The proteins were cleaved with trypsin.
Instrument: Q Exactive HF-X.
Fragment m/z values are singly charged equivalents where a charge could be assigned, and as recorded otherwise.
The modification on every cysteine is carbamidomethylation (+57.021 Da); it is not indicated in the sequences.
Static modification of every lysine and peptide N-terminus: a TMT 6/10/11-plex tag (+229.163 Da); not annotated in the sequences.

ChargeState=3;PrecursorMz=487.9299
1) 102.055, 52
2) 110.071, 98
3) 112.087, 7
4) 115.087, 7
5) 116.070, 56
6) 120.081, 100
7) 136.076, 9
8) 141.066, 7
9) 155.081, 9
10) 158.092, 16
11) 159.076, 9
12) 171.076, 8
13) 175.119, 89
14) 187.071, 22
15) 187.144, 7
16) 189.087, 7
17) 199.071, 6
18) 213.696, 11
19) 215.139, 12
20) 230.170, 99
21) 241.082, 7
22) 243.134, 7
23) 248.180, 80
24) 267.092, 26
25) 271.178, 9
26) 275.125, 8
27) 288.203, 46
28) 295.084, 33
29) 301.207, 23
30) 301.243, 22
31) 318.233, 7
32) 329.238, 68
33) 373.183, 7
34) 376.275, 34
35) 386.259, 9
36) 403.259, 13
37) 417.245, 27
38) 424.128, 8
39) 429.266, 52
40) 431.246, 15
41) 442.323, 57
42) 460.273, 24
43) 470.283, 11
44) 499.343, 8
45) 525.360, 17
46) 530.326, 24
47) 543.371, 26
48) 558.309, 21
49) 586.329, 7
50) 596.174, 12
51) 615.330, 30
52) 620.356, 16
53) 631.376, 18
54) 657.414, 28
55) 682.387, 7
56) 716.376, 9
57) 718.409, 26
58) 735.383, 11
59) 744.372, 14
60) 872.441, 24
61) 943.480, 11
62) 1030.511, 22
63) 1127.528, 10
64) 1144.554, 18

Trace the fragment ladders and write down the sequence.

The precursor ion (m/z 487.9299, charge 3+) has a neutral mass of 1460.768 Da.

y series, read from the C-terminus, beginning at water plus a proton (19.018):
y1 175.119: +156.101 = R
y2 288.203: +113.084 = L/I
y3 417.245: +129.042 = E
y4 530.326: +113.081 = L/I
y5 631.376: +101.050 = T
y6 718.409: +87.033 = S
From the last y ion up to MH+: 743.37 = a stretch of undetermined residues

In the b series, reading runs from the N-terminus and begins at a proton (1.007):
b1 301.207: +300.200 = A with the terminal +229.16
b2 429.266: +128.059 = Q
b3 558.309: +129.043 = E
b4 615.330: +57.021 = G
b5 744.372: +129.042 = E

Matched to AQEGESTLEIR, 1460.767 Da calc. The steps do not tell L from I, so the letters chosen there are not shown by the ladders.

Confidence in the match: near certain, 99%
Peak identities:
  230.170 cleaved tag
  175.119 y1
  429.266 b2
  102.055 E immonium
  288.203 y2
  615.330 b4
  417.245 y3
  718.409 y6
  530.326 y4
  301.207 b1
  558.309 b3
  631.376 y5
  1144.554 y10-NH3
  158.092 y1-NH3
  744.372 b5
  716.376 a5
  271.178 y2-NH3
  112.087 R-NH3 immonium